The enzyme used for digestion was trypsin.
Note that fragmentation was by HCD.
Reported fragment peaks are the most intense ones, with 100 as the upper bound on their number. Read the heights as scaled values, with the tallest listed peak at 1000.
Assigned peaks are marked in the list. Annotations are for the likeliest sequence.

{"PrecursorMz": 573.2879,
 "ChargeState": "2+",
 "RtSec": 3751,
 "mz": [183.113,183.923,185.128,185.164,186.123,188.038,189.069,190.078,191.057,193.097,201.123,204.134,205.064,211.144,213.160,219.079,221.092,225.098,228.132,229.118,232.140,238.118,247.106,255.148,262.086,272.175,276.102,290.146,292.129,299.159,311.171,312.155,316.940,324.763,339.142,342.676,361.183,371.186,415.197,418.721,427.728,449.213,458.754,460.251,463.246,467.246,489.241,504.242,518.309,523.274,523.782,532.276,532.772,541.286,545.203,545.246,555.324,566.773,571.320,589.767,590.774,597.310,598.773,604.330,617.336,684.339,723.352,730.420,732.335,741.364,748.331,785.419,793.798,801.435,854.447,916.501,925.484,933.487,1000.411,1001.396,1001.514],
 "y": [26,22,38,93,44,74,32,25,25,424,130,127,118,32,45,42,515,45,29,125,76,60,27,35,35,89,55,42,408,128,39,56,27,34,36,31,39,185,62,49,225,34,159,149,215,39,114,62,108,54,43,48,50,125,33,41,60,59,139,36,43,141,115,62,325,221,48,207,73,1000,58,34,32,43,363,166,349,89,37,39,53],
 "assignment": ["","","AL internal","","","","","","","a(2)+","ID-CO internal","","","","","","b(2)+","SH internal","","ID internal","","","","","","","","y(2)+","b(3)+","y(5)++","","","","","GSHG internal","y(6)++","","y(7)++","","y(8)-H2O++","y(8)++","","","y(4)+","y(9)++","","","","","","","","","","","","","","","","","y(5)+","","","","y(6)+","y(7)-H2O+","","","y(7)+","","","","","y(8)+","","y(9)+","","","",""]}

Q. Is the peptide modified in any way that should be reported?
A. No, none to report.

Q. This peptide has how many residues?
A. Peptide length = 11 residues.

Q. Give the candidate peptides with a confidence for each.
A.
1. GYALGSHGIDR [very high]
Looks chimeric with: GM[+15.9949]AMNPVDHPM[+15.9949]GGGEGK (3+), giving 204.134 y(2)+ | 205.064 b(2)+ | 276.102 b(3)+ | 504.242 y(6)+ | 748.331 y(8)+ | 1000.411 y(10)+